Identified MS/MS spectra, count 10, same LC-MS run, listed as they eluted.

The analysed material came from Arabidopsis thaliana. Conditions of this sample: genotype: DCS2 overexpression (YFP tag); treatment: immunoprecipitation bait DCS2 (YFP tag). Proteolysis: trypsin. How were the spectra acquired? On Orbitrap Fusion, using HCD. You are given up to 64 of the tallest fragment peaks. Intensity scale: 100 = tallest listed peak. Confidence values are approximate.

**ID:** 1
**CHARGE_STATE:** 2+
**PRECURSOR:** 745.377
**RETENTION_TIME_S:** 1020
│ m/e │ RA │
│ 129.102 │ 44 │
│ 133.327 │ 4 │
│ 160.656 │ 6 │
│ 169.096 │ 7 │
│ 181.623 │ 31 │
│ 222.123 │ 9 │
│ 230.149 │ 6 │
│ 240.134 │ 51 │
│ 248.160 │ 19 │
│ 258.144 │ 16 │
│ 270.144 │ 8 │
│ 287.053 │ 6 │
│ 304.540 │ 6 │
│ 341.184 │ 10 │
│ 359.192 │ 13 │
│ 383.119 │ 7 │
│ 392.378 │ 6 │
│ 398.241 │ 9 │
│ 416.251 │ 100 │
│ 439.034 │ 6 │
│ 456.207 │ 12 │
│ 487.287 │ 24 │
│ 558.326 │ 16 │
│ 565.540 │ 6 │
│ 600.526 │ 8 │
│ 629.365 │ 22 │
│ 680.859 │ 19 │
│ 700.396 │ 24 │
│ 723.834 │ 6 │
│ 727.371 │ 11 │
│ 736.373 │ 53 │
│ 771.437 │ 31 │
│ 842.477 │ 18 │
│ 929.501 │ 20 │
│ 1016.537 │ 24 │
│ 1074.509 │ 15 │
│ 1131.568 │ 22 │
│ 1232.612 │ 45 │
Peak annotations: 248.160 [y2], 416.251 [y4], 487.287 [y5], 558.326 [y6], 629.365 [y7], 700.396 [y8], 771.437 [y9], 842.477 [y10], 929.501 [y11], 1016.537 [y12], 1131.568 [y13], 1232.612 [y14], 680.859 [y15^2+], 258.144 [b2], 359.192 [b3], 1074.509 [b12], 129.102 [y1-H2O], 398.241 [y4-H2O], 240.134 [b2-H2O], 341.184 [b3-H2O], 456.207 [b4-H2O], 230.149 [a2], 736.373 [parent-H2O^2+], 169.096 [int(AP)], 270.144 [int(PAT)]
Likeliest peptide: EKTDSSAAAAAAPATK
Match confidence: high, 99%
Chemical formula: C61H104N18O25 | Bonds covered: 13 of 15 | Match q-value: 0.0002 | Taxon: Arabidopsis thaliana

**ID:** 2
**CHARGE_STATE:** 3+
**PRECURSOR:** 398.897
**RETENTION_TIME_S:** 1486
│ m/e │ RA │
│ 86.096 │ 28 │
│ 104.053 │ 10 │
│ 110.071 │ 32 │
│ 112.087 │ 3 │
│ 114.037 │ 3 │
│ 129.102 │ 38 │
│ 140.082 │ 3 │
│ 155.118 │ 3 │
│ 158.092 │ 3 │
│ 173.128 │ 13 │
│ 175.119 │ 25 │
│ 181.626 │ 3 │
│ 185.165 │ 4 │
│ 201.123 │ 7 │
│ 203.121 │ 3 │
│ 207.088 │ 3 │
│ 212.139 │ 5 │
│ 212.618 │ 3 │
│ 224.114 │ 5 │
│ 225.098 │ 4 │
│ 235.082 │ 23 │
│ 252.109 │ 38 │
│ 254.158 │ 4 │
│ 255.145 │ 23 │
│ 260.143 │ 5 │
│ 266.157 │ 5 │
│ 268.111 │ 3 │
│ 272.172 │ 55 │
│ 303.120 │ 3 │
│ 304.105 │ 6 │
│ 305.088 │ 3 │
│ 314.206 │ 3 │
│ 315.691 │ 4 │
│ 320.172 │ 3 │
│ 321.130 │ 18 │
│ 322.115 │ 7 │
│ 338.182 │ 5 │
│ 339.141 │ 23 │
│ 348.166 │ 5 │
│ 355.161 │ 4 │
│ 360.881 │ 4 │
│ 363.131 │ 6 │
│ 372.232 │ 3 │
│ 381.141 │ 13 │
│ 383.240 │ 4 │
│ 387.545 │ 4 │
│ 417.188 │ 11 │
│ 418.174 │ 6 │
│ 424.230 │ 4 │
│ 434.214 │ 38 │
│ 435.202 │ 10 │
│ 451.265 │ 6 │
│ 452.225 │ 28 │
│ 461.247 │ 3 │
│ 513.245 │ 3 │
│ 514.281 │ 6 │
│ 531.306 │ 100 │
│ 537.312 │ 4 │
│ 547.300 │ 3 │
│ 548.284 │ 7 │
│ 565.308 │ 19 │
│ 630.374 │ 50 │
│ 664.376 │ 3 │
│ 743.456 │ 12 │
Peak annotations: 175.119 [y1], 272.172 [y2], 531.306 [y4], 266.157 [y4^2+], 630.374 [y5], 315.691 [y5^2+], 743.456 [y6], 372.232 [y6^2+], 360.881 [y9^3+], 252.109 [b2], 339.141 [b3], 452.225 [b4], 565.308 [b5], 664.376 [b6], 158.092 [y1-NH3], 255.145 [y2-NH3], 383.240 [y3-NH3], 514.281 [y4-NH3], 235.082 [b2-NH3], 321.130 [b3-H2O], 322.115 [b3-NH3], 434.214 [b4-H2O], 435.202 [b4-NH3], 547.300 [b5-H2O], 548.284 [b5-NH3], 224.114 [a2], 424.230 [a4], 537.312 [a5], 173.128 [int(SI-CO)], 201.123 [int(SI)], 207.088 [int(HS-H2O)], 225.098 [int(HS)], 260.143 [int(MK)], 314.206 [int(SII)], 320.172 [int(HSI-H2O)], 338.182 [int(HSI)], 451.265 [int(HSII)], 86.096 [imm(L/I)], 104.053 [imm(M)], 110.071 [imm(H)], 112.087 [imm(R-NH3)]
Likeliest peptide: NHSIIVMKPR
Match confidence: high, 99%
Chemical formula: C52H91N17O13S | Bonds covered: 8 of 9 | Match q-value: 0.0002

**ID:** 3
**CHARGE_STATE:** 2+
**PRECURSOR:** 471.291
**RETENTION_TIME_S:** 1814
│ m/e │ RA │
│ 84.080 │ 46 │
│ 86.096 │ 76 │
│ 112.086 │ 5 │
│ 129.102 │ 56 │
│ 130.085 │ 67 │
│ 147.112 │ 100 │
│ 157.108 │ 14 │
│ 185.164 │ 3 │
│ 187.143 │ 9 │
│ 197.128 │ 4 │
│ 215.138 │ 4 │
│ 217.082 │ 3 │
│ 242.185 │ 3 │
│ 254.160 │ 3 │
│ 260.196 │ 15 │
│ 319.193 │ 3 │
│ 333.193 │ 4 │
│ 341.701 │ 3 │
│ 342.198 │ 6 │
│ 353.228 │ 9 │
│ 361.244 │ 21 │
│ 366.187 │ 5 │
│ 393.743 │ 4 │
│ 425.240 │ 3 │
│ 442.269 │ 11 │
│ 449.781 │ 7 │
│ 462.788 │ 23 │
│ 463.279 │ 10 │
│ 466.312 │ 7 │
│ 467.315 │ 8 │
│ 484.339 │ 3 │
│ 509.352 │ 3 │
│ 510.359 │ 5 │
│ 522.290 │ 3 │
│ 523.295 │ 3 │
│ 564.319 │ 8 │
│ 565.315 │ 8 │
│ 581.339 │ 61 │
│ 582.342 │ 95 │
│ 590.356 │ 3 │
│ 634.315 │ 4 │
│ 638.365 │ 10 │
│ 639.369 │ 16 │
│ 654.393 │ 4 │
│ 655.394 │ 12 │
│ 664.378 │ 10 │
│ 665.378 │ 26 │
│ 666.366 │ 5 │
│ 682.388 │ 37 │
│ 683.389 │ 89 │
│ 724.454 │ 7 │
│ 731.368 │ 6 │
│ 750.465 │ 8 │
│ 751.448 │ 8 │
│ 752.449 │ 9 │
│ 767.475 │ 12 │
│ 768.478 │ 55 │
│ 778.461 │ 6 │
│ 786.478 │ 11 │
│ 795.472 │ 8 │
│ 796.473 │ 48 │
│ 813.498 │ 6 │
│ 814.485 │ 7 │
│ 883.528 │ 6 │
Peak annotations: 147.112 [y1], 260.196 [y2], 361.244 [y3], 254.160 [b2], 353.228 [b3], 466.312 [b4], 581.339 [b5], 682.388 [b6], 795.472 [b7], 129.102 [y1-H2O], 130.085 [y1-NH3], 242.185 [y2-H2O], 664.378 [b6-H2O], 654.393 [a6], 767.475 [a7], 187.143 [int(TL-CO)], 197.128 [int(PV)], 215.138 [int(TL)], 217.082 [int(DT)], 425.240 [int(PVLD)], 639.369 [int(PVLDTL)], 84.080 [imm(K-NH3)], 86.096 [imm(L/I)], 112.086 [imm(R-NH3)]
Likeliest peptide: RPVLDTLK
Match confidence: high, 99%
Chemical formula: C42H76N12O12 | Bonds covered: 6 of 7 | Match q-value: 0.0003 | Taxon: Arabidopsis thaliana

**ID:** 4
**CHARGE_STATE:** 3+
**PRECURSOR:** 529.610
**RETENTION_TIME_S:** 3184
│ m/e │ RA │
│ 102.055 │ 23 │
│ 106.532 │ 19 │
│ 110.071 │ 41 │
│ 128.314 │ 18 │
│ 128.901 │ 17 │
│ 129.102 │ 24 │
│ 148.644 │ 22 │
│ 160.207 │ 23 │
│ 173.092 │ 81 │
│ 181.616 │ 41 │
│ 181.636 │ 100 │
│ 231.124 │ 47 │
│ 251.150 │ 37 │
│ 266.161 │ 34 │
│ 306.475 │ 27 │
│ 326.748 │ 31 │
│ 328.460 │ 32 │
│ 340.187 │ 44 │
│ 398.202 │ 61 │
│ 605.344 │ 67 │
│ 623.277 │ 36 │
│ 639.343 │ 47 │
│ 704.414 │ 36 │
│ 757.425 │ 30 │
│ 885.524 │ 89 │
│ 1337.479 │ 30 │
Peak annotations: 398.202 [y3], 639.343 [y6], 266.161 [b2], 605.344 [b5], 704.414 [b6], 340.187 [int(PEL)], 102.055 [imm(E)], 110.071 [imm(H)]
Likeliest peptide: KHPELVEDGAIHIE
Match confidence: fairly high, 90%
Chemical formula: C70H111N19O23 | Bonds covered: 5 of 13 | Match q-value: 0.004

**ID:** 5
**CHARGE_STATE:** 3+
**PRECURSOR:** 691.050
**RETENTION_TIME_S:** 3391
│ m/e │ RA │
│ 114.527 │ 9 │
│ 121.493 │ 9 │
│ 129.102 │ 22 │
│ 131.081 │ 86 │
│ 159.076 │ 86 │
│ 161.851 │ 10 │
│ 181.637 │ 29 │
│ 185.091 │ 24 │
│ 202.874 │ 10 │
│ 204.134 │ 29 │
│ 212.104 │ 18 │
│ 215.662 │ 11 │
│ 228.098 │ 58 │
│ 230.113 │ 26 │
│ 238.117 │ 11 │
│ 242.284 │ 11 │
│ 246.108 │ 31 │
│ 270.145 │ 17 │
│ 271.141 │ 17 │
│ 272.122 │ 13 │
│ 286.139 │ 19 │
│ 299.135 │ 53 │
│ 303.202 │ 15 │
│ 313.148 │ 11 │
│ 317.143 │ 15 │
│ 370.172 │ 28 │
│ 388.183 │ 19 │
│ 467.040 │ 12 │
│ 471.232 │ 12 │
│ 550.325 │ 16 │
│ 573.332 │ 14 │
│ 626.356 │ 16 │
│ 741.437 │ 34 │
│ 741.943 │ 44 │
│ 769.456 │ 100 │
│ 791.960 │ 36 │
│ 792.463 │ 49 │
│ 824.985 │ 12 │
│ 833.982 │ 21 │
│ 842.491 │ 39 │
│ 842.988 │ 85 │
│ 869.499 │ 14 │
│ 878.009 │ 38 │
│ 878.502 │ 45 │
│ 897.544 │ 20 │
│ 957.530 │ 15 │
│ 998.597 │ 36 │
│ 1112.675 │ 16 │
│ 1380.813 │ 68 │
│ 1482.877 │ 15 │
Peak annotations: 204.134 [y2], 303.202 [y3], 573.332 [y6], 769.456 [y8], 897.544 [y9], 998.597 [y10], 1380.813 [y14], 741.437 [y15^2+], 791.960 [y16^2+], 842.491 [y17^2+], 878.009 [y18^2+], 159.076 [b2], 246.108 [b3], 317.143 [b4], 388.183 [b5], 129.102 [y1-H2O], 869.499 [y18-NH3^2+], 228.098 [b3-H2O], 299.135 [b4-H2O], 370.172 [b5-H2O], 131.081 [a2], 212.104 [int(ASA-H2O)], 230.113 [int(ASA)], 270.145 [int(TPA)], 271.141 [int(GVN)], 741.943 [y15^2+ 13C], 792.463 [y16^2+ 13C]
Likeliest peptide: SASAATTTPATLTKPVGVNVGK
Match confidence: high, 99%
Chemical formula: C89H155N25O31 | Bonds covered: 13 of 21 | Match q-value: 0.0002

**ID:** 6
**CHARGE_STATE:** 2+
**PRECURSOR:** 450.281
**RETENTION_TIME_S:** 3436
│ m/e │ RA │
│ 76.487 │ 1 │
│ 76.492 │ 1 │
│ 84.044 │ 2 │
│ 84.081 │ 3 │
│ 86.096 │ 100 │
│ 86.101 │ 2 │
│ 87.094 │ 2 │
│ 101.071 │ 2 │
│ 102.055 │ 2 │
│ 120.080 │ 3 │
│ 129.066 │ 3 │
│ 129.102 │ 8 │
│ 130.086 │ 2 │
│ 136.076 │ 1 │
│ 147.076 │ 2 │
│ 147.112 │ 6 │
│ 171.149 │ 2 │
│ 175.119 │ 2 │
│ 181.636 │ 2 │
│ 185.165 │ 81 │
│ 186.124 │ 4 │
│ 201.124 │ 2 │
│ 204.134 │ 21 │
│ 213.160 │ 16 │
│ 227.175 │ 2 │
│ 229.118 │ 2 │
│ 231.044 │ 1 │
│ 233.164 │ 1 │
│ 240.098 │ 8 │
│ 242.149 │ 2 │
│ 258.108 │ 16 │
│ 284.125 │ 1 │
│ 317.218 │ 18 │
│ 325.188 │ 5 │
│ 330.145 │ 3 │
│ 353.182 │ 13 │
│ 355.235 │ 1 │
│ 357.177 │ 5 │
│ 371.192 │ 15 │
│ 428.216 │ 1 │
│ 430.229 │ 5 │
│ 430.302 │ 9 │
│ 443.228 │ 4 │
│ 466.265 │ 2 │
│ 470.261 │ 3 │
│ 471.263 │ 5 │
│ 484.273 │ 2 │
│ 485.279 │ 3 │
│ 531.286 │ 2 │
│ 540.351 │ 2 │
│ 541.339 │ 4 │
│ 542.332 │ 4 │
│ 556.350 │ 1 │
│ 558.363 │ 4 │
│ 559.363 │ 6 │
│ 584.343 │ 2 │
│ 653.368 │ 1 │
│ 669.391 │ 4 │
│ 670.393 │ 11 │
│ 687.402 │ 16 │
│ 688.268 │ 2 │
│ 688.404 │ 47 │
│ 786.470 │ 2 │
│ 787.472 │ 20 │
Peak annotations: 147.112 [y1], 204.134 [y2], 317.218 [y3], 430.302 [y4], 558.363 [y5], 687.402 [y6], 786.470 [y7], 213.160 [b2], 470.261 [b4], 129.102 [y1-H2O], 130.086 [y1-NH3], 186.124 [y2-H2O], 541.339 [y5-NH3], 669.391 [y6-H2O], 185.165 [a2], 201.124 [int(VE-CO)], 227.175 [int(LL)], 229.118 [int(VE)], 240.098 [int(EQ-H2O)], 242.149 [int(QL)], 258.108 [int(EQ)], 353.182 [int(EQL-H2O)], 355.235 [int(QLL)], 357.177 [int(VEQ)], 371.192 [int(EQL)], 484.273 [int(EQLL)], 84.044 [imm(E-H2O)], 84.081 [imm(K-NH3)], 86.096 [imm(L/I)], 101.071 [imm(Q)], 102.055 [imm(E)]
Likeliest peptide: LVEQLLGK
Match confidence: high, 99%
Chemical formula: C41H74N10O12 | Bonds covered: 7 of 7 | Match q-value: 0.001

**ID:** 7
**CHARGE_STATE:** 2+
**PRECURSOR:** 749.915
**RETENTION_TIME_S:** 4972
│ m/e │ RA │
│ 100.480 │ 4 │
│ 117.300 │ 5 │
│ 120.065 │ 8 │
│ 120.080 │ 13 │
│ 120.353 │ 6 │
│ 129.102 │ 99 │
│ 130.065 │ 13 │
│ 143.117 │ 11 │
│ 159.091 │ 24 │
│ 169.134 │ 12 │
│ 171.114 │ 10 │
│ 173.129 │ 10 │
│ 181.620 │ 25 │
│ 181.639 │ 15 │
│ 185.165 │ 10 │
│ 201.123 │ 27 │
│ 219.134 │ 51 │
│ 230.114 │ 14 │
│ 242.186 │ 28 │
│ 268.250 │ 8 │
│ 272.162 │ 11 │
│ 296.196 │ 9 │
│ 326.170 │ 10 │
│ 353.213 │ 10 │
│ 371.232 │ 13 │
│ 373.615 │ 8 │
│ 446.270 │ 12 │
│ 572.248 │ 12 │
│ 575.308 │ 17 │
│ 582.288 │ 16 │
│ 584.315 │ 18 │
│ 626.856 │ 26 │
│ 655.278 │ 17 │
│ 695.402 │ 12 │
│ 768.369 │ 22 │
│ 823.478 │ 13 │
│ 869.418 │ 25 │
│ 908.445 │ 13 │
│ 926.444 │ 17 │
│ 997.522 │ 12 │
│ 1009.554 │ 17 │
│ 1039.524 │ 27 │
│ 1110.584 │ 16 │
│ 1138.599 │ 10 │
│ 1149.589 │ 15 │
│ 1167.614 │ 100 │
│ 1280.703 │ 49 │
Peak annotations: 120.065 [y1], 219.134 [y2], 242.186 [b2], 695.402 [b7], 823.478 [b8], 1009.554 [b9], 1110.584 [b10], 1167.614 [b11], 584.315 [b11^2+], 1280.703 [b12], 201.123 [y2-H2O], 371.232 [y4-H2O], 1149.589 [b11-H2O], 575.308 [b11-H2O^2+], 143.117 [int(GI-CO)], 171.114 [int(GI)], 272.162 [int(TGI)], 326.170 [int(PVE)], 582.288 [int(PVEGAQ)], 159.091 [imm(W)]
Likeliest peptide: LKPVEGAQWTGIVT
Match confidence: high, 98%
Chemical formula: C69H111N17O20 | Bonds covered: 8 of 13 | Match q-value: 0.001

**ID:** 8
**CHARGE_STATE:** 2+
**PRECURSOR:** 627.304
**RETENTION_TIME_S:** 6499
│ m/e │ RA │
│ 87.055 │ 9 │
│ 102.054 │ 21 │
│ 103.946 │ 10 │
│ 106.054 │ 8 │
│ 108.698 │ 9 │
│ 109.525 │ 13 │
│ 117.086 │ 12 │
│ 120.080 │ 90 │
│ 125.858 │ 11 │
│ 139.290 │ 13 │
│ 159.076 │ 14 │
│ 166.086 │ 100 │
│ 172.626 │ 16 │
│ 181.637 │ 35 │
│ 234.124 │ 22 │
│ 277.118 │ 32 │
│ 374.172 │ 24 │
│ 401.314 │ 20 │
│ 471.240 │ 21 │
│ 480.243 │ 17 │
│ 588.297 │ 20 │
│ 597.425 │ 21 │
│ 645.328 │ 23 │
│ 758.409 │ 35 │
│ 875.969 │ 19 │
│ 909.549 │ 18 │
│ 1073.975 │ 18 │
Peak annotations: 166.086 [y1], 588.297 [b5], 645.328 [b6], 758.409 [b7], 277.118 [y2-H2O], 374.172 [int(PEF)], 87.055 [imm(N)], 102.054 [imm(E)], 120.080 [imm(F)]
Likeliest peptide: TPEFLGLNSEF
Match confidence: fairly high, 85%
Chemical formula: C58H84N12O19 | Bonds covered: 4 of 10 | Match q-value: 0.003

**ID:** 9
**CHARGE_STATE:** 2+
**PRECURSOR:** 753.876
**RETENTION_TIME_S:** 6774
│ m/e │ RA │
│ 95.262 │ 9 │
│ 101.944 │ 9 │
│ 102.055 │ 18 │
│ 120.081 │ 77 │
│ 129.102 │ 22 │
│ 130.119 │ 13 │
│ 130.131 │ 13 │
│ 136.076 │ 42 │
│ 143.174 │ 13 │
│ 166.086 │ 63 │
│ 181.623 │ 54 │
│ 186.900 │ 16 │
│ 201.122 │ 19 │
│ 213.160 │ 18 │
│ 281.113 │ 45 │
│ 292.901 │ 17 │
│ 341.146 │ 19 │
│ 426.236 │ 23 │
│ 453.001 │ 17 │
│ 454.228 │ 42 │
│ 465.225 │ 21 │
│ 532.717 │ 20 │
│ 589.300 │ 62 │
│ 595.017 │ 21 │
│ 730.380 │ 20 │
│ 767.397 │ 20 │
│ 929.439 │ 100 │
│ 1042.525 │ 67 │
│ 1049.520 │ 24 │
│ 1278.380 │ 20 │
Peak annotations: 166.086 [y1], 281.113 [y2], 426.236 [b5], 589.300 [b6], 929.439 [b9], 1042.525 [b10], 341.146 [int(PNE)], 454.228 [int(PNEI)], 102.055 [imm(E)], 120.081 [imm(F)], 136.076 [imm(Y)]
Likeliest peptide: SPGALYPNEIIADF
Match confidence: fairly high, 90%
Chemical formula: C70H103N15O22 | Bonds covered: 6 of 13 | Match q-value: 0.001

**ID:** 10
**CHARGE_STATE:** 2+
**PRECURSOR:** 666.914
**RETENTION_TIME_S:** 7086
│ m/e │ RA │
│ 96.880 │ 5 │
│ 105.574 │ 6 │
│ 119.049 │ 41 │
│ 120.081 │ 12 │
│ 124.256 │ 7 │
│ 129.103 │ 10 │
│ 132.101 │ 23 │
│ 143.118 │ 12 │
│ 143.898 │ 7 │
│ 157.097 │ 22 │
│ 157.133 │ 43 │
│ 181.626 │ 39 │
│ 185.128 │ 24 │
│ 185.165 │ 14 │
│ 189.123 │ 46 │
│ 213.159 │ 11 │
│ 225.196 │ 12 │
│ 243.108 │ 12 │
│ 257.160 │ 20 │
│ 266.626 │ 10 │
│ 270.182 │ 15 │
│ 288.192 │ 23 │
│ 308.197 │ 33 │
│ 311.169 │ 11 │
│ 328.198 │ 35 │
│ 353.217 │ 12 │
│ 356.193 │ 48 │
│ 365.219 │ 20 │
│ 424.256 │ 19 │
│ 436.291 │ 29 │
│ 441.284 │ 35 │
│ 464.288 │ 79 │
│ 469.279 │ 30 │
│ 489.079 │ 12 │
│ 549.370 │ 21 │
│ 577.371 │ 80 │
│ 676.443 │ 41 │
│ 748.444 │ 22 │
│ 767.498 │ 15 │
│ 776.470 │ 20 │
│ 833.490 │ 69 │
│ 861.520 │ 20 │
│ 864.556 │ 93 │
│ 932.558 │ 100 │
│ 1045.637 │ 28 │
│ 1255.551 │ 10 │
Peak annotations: 132.101 [y1], 189.123 [y2], 288.192 [y3], 767.498 [y8], 864.556 [y9], 185.128 [b2], 356.193 [b5], 469.279 [b6], 776.470 [b9], 833.490 [b10], 932.558 [b11], 1045.637 [b12], 270.182 [y3-H2O], 157.133 [a2], 328.198 [a5], 441.284 [a6], 129.103 [int(GV-CO)], 157.097 [int(GV)], 185.165 [int(VI-CO)], 213.159 [int(VI)], 308.197 [int(LPP)], 365.219 [int(GLPP)], 464.288 [int(PPIGV)], 577.371 [int(PPIGVI)]
Likeliest peptide: AIGGGLPPIGVIVGL
Match confidence: high, 99%
Chemical formula: C63H109N15O16 | Bonds covered: 10 of 14 | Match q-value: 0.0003